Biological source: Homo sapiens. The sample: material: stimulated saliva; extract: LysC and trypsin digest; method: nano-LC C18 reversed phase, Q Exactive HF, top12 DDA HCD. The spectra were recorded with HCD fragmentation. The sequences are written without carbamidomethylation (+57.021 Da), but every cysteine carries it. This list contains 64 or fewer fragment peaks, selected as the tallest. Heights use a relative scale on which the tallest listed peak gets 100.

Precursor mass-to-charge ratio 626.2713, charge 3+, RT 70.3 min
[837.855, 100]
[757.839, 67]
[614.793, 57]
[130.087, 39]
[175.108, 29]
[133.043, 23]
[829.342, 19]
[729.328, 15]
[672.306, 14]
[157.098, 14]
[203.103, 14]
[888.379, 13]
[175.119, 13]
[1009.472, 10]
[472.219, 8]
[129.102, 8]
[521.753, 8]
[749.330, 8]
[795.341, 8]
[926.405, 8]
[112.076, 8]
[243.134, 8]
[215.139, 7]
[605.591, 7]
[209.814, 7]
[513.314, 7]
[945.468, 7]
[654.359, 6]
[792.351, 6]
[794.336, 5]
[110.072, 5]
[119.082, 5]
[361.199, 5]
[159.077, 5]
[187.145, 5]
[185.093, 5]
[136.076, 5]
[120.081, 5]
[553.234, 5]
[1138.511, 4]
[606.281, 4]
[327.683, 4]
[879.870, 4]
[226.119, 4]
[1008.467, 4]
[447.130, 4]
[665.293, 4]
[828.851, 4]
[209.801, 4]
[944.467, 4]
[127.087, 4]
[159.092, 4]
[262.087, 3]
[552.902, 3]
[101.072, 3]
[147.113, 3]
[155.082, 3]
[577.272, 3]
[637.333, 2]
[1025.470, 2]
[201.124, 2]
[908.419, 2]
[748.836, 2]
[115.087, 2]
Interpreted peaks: 175.119 -> y1 +R; 361.199 -> y2 +W; 654.359 -> y4 +HR; 327.683 -> y4^2+; 472.219 -> y6^2+ +CE; 521.753 -> y7^2+ +V; 614.793 -> y8^2+ +W; 672.306 -> y9^2+ +D; 729.328 -> y10^2+ +N; 757.839 -> y11^2+ +G; 837.855 -> y12^2+ +C; 888.379 -> y13^2+ +T; 203.103 -> b2 +TT; 637.333 -> y4-NH3; 926.405 -> y6-NH3; 1025.470 -> y7-NH3; 606.281 -> y8-NH3^2+; 748.836 -> y11-H2O^2+; 749.330 -> y11-NH3^2+; 828.851 -> y12-H2O^2+; 829.342 -> y12-NH3^2+; 879.870 -> y13-NH3^2+; 185.093 -> b2-H2O; 175.108 -> a2; 262.087 -> TC internal; 447.130 -> CGND internal; 110.072 -> H immonium; 133.043 -> C(cam) immonium; 159.092 -> W immonium
Peptide: TTCGNDWVCEHRWR (prob. 99%)
Molecular formula: C78H113N27O24S2; Calculated mass: 1875.7893 Da; Precursor error: +1.5 ppm; Explained intensity: 67%; Bonds covered: 11 of 13; Measured neutral mass: 1875.792 Da; Residues whose order the peaks leave open: C9-E10, H11-R12